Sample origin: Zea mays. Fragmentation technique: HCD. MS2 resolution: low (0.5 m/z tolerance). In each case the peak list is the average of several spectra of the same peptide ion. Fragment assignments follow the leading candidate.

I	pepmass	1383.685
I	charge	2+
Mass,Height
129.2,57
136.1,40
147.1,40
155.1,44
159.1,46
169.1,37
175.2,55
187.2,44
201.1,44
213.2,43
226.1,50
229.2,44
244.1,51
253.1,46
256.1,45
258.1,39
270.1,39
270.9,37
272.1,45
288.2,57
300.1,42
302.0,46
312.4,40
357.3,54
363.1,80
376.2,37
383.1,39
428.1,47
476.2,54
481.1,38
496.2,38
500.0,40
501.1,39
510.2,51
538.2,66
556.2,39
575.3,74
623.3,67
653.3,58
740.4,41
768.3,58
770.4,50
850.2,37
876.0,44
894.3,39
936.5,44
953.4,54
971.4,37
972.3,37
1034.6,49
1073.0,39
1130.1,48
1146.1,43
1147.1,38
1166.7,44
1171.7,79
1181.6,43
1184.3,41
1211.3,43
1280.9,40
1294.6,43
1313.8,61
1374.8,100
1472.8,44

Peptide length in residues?
The peptide has 24 residues.

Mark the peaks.
147.1: y1
363.1: y3
476.2: y4
623.3: y5
770.4: y6
971.4: y8
1472.8: y12
187.2: b2
288.2: b3
538.2: b5
653.3: b6
768.3: b7
953.4: b9
1181.6: b11
1294.6: b12
270.1: b3-H2O
383.1: b4-H2O
1374.8: prec-H2O 2+

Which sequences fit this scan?
SVTLHDDGKVELWDLSSNFFLSEK
Probability: 99%

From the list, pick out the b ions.
b2, b3, b5, b6, b7, b9, b11 and b12.

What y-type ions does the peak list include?
y1, y3, y4, y5, y6, y8 and y12.